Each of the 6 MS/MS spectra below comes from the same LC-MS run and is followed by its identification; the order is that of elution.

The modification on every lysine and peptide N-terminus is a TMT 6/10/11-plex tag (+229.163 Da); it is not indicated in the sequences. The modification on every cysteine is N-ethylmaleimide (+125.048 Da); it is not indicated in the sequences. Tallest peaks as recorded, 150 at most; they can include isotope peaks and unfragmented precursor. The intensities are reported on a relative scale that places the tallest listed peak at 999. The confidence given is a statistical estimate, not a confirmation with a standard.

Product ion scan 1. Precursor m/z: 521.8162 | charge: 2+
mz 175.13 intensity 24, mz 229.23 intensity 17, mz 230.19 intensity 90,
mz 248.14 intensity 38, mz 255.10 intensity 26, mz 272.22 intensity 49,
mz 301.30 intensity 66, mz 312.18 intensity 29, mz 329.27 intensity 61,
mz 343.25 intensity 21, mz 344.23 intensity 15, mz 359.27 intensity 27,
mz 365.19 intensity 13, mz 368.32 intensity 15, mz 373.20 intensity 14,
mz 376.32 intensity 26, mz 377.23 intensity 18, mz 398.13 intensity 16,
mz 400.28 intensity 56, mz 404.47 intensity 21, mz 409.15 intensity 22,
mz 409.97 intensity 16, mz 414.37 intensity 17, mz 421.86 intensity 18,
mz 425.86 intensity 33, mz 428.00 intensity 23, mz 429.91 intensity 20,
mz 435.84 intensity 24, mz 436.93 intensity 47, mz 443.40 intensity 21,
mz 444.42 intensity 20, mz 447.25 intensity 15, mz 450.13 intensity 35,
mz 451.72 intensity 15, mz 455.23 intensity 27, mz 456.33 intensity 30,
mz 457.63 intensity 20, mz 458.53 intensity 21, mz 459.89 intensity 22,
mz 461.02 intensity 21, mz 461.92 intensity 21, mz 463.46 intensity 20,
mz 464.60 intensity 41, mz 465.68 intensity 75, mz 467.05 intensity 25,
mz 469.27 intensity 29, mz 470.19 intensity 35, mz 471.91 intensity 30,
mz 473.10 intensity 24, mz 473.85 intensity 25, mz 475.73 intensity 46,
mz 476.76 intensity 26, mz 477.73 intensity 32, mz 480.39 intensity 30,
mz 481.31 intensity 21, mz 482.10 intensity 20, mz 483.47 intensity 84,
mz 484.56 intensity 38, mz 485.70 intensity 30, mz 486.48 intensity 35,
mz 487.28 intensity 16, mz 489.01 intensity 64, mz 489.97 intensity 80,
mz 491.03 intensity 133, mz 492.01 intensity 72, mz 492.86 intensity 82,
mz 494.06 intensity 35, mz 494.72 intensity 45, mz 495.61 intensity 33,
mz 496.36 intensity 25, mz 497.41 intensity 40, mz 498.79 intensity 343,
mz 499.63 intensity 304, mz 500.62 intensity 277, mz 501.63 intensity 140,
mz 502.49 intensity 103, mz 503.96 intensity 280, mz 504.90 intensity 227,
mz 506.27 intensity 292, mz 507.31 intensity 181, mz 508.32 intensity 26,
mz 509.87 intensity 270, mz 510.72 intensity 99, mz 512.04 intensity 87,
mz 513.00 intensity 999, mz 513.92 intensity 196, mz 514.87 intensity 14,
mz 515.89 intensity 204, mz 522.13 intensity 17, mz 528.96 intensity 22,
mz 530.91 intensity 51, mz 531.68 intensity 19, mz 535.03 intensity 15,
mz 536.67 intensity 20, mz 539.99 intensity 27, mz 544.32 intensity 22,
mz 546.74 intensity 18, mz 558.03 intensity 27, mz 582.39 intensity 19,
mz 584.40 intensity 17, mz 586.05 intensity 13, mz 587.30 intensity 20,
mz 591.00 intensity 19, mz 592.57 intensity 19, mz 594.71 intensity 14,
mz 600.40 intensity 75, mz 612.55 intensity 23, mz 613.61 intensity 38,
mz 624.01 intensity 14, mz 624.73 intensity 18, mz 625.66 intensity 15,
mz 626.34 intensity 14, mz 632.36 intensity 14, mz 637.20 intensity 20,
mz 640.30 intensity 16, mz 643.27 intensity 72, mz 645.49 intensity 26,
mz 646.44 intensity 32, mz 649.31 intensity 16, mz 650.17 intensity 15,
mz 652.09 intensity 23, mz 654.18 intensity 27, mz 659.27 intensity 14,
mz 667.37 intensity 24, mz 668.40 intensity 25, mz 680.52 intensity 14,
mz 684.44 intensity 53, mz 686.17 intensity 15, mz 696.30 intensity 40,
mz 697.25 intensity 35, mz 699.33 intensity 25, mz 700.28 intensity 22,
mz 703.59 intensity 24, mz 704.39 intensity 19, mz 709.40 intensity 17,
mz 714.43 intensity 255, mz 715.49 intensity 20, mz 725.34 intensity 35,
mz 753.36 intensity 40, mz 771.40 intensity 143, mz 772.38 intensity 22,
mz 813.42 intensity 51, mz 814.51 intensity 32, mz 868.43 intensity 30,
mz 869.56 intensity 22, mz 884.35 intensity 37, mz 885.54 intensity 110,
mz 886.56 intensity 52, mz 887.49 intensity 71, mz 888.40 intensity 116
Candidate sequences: {"VAVTNGPR": "secure, 98%"}
Modified residues: only the fixed ones
Theoretical neutral mass: 1041.6134 Da
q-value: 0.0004
Measured neutral mass: 1041.618 Da
Peak identities: 175.13 [y1], 272.22 [y2], 301.30 [a1], 400.28 [b2], 513.00 [precursor-H2O(2+)], 544.32 [y5], 600.40 [b4], 714.43 [y7 or b5], 771.40 [b6], 772.38 [b6+i], 868.43 [b7]

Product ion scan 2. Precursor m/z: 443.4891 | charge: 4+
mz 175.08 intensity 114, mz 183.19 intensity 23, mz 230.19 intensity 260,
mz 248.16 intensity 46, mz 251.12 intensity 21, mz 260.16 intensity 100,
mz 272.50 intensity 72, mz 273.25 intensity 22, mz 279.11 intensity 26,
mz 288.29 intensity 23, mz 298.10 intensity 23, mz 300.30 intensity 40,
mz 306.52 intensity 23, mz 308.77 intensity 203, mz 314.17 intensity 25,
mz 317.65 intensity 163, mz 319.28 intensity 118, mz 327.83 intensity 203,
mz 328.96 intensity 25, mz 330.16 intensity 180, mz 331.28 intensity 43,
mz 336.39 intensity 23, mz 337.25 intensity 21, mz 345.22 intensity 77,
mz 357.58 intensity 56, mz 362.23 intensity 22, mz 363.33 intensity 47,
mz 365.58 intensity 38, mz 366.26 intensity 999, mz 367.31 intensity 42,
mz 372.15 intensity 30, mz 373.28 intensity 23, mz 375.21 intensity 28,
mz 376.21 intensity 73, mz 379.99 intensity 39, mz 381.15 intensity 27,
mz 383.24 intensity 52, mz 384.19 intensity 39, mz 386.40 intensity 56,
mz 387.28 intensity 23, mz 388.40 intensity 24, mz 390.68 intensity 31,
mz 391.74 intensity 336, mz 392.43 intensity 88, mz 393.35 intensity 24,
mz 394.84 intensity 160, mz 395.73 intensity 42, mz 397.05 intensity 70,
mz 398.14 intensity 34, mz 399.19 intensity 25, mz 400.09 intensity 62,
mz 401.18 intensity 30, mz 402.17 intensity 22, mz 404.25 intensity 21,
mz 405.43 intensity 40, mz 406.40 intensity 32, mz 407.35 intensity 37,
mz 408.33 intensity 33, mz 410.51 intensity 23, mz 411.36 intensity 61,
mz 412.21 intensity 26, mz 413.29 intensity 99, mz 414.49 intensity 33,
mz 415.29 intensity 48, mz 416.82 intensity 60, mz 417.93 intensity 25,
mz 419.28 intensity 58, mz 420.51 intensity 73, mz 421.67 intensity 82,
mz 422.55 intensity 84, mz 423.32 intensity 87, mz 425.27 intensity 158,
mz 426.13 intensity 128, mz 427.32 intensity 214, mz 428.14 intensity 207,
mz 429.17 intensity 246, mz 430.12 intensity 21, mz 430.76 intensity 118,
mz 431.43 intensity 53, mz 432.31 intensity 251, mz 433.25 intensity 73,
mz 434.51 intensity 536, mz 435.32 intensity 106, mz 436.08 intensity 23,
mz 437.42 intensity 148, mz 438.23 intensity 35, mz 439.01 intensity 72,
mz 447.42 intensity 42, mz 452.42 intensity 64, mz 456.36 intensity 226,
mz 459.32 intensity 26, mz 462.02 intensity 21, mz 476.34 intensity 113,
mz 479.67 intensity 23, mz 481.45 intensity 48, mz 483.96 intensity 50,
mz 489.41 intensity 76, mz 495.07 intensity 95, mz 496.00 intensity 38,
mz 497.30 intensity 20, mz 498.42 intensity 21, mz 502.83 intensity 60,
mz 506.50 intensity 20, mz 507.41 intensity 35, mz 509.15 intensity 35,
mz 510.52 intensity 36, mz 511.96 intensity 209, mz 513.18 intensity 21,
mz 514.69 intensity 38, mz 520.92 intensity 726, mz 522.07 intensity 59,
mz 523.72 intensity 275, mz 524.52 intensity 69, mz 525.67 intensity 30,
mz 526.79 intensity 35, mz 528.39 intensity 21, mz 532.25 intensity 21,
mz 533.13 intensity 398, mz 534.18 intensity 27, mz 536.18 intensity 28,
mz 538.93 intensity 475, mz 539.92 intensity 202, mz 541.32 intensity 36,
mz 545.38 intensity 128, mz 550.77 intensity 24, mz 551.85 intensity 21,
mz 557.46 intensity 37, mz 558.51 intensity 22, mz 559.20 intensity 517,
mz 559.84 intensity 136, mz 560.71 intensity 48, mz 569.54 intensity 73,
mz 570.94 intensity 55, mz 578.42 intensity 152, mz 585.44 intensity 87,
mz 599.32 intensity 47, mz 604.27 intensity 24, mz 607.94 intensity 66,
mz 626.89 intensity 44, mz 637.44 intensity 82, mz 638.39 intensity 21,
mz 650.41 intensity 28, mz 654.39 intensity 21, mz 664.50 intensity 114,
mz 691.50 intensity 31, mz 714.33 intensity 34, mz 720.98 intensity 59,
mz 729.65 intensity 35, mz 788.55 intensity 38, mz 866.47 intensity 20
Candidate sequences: {"DRDDEEGAPLLRR": "secure, 99%"}
Modified residues: only the fixed ones
Theoretical neutral mass: 1769.9223 Da
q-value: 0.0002
Measured neutral mass: 1769.927 Da
Peak identities: 175.08 [y1], 308.77 [b3(2+)], 327.83 [y5(2+)], 345.22 [b1], 366.26 [b4(2+)], 391.74 [y7(2+)], 427.32 [y3-NH3], 430.76 [b5(2+)], 456.36 [y8(2+)], 520.92 [y9(2+)], 523.72 [b7(2+)], 533.13 [b12(3+)], 557.46 [y4], 559.20 [b8(2+)], 578.42 [y10(2+)], 637.44 [y5-NH3], 638.39 [y5-NH3+i], 664.50 [b10(2+)]

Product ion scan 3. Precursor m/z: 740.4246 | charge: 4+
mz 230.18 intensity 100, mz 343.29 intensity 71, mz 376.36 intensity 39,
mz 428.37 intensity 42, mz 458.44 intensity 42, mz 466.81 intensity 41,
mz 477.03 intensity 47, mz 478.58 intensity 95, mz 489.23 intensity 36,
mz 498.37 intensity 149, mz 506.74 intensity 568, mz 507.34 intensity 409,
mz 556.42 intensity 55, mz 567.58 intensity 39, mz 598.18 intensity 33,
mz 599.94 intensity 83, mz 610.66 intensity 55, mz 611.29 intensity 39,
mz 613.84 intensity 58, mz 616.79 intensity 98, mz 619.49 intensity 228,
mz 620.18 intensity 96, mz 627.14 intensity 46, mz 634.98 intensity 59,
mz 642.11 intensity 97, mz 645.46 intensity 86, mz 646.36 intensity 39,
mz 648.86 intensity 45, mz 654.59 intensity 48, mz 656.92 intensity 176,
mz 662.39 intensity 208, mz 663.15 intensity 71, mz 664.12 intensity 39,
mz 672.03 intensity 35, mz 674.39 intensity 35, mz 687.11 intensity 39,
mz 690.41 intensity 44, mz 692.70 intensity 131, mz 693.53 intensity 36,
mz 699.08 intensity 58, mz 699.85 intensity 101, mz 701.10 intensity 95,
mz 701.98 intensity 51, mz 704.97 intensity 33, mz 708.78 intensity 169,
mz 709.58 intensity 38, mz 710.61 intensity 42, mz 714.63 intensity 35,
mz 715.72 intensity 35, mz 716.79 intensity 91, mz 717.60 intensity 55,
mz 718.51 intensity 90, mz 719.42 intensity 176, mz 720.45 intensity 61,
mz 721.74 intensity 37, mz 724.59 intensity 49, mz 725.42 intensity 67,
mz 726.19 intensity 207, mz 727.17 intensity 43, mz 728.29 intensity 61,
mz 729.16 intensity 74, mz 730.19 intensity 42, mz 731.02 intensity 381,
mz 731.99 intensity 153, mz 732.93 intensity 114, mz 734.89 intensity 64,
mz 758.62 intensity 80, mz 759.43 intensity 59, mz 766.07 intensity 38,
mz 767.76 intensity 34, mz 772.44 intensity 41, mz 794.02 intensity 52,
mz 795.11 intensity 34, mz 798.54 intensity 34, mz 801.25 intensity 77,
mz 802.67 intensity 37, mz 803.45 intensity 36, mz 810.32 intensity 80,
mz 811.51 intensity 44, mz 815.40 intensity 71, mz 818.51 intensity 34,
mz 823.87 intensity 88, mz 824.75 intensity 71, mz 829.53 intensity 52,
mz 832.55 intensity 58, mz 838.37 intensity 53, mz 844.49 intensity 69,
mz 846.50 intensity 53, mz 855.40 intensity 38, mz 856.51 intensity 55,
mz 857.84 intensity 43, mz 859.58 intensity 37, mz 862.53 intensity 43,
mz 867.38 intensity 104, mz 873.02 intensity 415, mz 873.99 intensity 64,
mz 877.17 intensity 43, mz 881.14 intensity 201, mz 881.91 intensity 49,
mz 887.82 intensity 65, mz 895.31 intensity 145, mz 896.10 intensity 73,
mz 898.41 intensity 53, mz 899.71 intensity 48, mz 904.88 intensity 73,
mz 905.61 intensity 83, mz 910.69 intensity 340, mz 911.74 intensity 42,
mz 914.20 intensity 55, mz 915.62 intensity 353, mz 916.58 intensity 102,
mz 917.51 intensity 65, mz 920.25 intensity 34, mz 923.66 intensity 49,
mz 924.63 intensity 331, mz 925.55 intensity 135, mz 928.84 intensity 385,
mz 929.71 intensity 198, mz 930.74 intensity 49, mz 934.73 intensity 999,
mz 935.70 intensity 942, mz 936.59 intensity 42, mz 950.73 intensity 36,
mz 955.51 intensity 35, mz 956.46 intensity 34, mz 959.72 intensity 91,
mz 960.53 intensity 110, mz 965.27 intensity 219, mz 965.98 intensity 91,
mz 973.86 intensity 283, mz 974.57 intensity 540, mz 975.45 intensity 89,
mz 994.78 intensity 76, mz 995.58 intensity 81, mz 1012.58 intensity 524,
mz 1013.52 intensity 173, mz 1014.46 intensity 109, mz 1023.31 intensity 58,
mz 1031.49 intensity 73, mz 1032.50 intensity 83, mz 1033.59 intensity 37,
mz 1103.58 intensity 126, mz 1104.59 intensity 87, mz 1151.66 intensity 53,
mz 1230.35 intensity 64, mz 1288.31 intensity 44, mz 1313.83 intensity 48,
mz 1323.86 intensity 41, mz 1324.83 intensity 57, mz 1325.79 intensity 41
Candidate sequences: {"LSSQLSEEKWNSVPPASAGKR": "secure, 99%"}
Modified residues: only the fixed ones
Theoretical neutral mass: 2957.6543 Da
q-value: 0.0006
Measured neutral mass: 2957.669 Da
Peak identities: 343.29 [b1], 506.74 [y8(2+)], 599.94 [y10(2+)], 619.49 [y13(3+)], 645.46 [b4], 646.36 [b4+i], 656.92 [y11(2+)], 731.02 [b9(2+)], 758.62 [b5], 818.51 [y6], 823.87 [b10(2+)], 873.02 [y20(3+)], 881.14 [b11(2+)], 915.62 [y7], 916.58 [y7+i], 924.63 [b12(2+)], 928.84 [y13(2+)], 965.27 [b13-H2O(2+)], 974.57 [b7], 975.45 [b7+i], 995.58 [y8-NH3], 1012.58 [y8], 1013.52 [y8+i], 1103.58 [b8], 1104.59 [b8+i]

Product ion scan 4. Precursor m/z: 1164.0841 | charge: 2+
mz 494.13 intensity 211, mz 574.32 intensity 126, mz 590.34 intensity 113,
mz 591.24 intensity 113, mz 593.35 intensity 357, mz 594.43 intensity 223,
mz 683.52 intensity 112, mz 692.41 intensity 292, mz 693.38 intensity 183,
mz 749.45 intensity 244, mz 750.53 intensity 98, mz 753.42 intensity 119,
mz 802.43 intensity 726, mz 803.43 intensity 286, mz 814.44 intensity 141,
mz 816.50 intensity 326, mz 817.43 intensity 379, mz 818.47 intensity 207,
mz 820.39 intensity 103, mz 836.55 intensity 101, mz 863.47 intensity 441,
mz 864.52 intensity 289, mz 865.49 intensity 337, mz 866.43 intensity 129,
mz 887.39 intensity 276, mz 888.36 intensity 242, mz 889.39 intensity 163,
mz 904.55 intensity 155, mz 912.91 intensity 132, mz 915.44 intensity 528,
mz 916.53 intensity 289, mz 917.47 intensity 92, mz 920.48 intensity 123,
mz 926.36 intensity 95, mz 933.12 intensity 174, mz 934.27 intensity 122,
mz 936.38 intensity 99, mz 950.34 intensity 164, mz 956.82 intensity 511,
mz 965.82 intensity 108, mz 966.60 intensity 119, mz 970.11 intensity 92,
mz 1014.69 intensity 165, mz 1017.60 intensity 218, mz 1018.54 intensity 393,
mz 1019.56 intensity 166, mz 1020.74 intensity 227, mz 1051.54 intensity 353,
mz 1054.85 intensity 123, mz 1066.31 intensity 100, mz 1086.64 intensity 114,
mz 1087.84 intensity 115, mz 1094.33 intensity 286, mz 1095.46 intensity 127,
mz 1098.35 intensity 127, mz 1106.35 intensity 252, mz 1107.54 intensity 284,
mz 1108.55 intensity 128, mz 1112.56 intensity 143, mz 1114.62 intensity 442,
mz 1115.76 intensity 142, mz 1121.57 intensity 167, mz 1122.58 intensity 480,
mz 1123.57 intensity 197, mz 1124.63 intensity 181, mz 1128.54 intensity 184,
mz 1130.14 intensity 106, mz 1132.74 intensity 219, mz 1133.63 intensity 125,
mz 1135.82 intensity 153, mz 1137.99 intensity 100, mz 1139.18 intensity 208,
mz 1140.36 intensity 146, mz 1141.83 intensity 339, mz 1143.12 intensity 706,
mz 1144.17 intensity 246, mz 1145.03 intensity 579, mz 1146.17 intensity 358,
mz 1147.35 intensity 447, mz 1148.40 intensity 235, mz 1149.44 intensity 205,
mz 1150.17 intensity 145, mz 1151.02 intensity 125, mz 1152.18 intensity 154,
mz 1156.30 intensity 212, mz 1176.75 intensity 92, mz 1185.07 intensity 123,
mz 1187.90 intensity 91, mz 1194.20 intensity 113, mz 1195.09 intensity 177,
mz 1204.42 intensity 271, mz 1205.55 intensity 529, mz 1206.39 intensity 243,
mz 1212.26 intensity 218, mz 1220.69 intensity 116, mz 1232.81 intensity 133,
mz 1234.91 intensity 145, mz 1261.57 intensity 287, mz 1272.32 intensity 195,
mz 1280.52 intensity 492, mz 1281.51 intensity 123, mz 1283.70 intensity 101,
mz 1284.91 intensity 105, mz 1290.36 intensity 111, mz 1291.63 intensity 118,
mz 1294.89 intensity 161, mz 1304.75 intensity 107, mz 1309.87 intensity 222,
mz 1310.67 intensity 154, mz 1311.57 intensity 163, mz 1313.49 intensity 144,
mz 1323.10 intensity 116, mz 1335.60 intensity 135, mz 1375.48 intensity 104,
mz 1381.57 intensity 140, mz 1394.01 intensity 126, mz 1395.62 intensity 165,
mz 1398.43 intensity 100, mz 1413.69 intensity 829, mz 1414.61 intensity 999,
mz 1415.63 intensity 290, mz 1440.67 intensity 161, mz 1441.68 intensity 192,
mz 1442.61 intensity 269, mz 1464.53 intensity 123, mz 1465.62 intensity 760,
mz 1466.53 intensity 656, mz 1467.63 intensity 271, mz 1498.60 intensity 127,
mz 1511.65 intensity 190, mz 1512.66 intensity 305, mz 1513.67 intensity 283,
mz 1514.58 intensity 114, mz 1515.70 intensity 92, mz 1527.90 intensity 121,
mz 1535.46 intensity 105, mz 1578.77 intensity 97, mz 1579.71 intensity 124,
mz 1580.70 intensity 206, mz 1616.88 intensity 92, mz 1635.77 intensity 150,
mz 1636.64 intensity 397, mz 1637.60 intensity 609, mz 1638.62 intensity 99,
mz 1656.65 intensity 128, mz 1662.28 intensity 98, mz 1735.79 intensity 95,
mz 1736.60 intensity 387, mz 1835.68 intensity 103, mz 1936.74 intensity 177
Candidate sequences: {"YTVVGNPYWMAPEMINGR": "probable, 90%"}
Modified residues: only the fixed ones
Theoretical neutral mass: 2326.1441 Da
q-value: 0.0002
Measured neutral mass: 2326.154 Da
Peak identities: 494.13 [b2], 590.34 [y5], 593.35 [b3], 692.41 [b4], 749.45 [b5], 750.53 [b5+i], 816.50 [y7], 863.47 [b6], 864.52 [b6+i], 887.39 [y8], 1018.54 [y9], 1019.56 [y9+i], 1204.42 [y10], 1291.63 [b9-H2O], 1440.67 [b10], 1464.53 [y12], 1511.65 [b11], 1578.77 [y13], 1635.77 [y14]

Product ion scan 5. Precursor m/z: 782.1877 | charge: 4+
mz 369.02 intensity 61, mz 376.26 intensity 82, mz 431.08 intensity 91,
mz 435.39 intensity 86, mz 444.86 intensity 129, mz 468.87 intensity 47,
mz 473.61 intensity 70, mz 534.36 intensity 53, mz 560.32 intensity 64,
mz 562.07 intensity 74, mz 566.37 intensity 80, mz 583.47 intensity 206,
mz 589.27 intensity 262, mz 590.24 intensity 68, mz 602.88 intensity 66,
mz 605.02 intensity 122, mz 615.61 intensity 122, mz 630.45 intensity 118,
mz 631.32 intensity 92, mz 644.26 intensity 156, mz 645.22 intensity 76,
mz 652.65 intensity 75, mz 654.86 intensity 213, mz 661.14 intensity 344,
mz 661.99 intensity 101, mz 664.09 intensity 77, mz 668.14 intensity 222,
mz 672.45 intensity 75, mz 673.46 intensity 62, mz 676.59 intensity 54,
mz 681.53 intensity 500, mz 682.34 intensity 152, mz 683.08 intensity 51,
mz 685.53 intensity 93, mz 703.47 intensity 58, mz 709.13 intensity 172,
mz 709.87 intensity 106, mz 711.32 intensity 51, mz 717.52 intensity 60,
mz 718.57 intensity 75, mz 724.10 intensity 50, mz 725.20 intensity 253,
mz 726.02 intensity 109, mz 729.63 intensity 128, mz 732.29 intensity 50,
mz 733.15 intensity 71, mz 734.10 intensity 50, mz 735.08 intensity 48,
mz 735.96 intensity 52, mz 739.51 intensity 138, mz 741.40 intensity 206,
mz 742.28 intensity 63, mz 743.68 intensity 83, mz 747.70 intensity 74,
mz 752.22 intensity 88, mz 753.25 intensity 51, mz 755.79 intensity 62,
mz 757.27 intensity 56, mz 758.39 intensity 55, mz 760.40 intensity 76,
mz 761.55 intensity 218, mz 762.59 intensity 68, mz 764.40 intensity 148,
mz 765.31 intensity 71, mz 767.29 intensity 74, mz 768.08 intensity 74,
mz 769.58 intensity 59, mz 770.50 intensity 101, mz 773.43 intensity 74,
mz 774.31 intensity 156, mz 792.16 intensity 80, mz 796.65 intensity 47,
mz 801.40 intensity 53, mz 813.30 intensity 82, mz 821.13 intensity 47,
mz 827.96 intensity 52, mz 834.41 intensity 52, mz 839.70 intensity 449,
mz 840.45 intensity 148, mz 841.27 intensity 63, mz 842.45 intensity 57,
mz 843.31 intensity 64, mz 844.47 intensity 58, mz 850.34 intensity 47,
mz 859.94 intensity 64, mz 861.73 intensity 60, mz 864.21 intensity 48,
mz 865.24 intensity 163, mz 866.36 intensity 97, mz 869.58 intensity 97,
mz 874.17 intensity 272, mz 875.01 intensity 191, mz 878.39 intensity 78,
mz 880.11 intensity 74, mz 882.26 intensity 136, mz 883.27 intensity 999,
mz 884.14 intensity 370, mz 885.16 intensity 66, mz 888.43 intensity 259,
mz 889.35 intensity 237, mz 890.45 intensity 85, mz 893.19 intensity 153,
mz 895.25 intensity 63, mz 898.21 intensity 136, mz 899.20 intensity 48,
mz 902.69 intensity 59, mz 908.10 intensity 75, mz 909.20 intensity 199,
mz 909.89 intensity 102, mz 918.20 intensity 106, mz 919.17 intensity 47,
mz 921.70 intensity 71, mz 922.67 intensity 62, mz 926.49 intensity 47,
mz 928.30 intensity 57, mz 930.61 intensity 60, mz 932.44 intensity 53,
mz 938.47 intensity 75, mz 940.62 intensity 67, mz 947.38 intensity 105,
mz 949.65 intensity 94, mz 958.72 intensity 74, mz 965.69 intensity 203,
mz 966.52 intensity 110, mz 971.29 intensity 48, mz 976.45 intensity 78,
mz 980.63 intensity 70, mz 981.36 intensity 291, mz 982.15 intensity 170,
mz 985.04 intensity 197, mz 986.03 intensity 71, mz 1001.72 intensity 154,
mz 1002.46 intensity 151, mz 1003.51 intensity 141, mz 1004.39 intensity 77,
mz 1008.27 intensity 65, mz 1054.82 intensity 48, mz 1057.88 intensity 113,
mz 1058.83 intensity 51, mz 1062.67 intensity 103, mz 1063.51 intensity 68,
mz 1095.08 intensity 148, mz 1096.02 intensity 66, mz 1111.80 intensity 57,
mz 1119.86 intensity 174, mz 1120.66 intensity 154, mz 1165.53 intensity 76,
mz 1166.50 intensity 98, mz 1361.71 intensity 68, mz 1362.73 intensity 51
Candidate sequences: {"KNYVEDIPFLSPVYNPQEVFIR": "probable, 90%"}
Modified residues: only the fixed ones
Theoretical neutral mass: 3124.7003 Da
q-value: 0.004
Measured neutral mass: 3124.722 Da
Peak identities: 435.39 [y3], 444.86 [y7(2+)], 534.36 [y4], 583.47 [y9(2+)], 661.14 [b7(2+)], 681.53 [y11(2+)], 725.20 [y12(2+)], 839.70 [b10(2+)], 874.17 [b11-H2O(2+)], 883.27 [b11(2+)], 888.43 [y7], 981.36 [b13(2+)], 1002.46 [y8], 1062.67 [b14(2+)], 1119.86 [b15(2+)], 1165.53 [y9], 1361.71 [y11], 1362.73 [y11+i]

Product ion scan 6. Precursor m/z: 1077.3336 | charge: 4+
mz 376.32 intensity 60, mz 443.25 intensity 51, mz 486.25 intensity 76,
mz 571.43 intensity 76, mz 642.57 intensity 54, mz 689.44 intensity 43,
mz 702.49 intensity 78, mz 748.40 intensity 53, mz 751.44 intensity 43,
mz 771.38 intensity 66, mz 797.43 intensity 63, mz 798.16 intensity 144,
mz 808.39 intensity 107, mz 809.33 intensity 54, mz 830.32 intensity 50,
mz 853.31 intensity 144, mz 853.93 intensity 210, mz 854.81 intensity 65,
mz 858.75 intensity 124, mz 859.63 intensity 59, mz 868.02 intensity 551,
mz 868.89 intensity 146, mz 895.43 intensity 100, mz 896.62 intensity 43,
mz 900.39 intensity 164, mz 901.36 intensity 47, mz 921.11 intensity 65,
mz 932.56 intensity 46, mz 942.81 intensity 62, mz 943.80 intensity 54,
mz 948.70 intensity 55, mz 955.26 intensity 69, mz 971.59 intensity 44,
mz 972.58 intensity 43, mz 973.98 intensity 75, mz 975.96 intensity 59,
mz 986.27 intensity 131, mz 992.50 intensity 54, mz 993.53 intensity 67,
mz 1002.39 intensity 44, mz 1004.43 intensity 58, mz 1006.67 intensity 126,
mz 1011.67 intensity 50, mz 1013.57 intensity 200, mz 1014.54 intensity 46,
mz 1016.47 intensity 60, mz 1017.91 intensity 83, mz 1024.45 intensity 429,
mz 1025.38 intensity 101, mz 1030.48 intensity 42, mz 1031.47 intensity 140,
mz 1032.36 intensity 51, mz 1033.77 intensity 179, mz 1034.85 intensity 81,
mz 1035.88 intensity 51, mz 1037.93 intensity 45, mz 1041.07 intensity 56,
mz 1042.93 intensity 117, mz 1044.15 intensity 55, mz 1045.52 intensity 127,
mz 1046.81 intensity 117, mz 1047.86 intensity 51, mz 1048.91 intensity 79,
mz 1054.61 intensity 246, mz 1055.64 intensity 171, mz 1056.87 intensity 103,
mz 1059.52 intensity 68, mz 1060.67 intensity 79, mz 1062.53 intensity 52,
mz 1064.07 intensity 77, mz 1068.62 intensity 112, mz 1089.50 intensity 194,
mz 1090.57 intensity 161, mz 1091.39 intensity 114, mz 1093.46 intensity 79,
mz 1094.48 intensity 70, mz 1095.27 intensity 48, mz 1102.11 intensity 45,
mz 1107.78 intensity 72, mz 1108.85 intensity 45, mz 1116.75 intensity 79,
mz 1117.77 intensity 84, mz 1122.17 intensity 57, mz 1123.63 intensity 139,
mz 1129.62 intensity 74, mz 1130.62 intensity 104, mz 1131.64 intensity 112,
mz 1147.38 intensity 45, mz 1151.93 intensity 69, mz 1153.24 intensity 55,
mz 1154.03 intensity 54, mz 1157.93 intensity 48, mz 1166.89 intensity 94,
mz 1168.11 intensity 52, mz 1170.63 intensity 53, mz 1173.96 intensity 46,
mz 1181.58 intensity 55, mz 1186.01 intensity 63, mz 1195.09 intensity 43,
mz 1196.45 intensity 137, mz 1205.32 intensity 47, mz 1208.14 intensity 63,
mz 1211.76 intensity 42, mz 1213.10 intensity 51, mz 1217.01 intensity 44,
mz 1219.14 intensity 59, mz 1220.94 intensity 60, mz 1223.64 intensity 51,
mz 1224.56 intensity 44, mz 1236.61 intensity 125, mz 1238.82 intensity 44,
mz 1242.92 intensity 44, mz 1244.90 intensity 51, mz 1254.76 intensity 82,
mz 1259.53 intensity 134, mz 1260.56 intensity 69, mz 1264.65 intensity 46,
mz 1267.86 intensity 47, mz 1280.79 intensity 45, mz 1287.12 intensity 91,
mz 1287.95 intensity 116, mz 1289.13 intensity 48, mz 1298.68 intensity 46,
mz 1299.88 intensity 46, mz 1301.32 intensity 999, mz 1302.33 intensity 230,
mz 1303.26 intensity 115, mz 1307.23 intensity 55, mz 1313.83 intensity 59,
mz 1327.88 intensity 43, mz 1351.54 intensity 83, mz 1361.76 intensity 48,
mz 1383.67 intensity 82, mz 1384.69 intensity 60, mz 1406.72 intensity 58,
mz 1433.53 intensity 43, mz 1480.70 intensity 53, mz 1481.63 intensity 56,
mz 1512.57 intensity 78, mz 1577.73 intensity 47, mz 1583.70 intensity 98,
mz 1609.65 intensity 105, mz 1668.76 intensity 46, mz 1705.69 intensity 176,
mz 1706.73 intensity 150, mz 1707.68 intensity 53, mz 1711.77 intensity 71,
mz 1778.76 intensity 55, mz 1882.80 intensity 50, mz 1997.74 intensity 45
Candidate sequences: {"SAPKEPPGLPRPLGPLPCPIPQEDFPALGGPCPPR": "probable, 90%"}
Modified residues: only the fixed ones
Theoretical neutral mass: 4305.2848 Da
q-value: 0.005
Measured neutral mass: 4305.305 Da
Peak identities: 751.44 [y6], 808.39 [y7], 809.33 [y7+i], 853.31 [y15(2+)], 868.02 [b20(3+)], 900.39 [b21(3+) or b13(2+)], 971.59 [b5], 992.50 [y9], 1024.45 [b24(3+)], 1033.77 [b16(2+)], 1068.62 [b6], 1089.50 [y10], 1090.57 [y10+i], 1196.45 [b18(2+)], 1236.61 [y11], 1254.76 [y22(2+)], 1301.32 [b20(2+)], 1351.54 [y12], 1480.70 [y13], 1481.63 [y13+i], 1609.65 [b25(2+)], 1705.69 [y15], 1706.73 [y15+i]

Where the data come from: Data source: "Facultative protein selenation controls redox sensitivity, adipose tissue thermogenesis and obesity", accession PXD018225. Taxonomy: Mus musculus. Enzymatic digestion was performed using trypsin. Which instrument and fragmentation? LTQ Orbitrap Velos and CID. Low-resolution MS/MS; allow 0.5 m/z on fragment masses.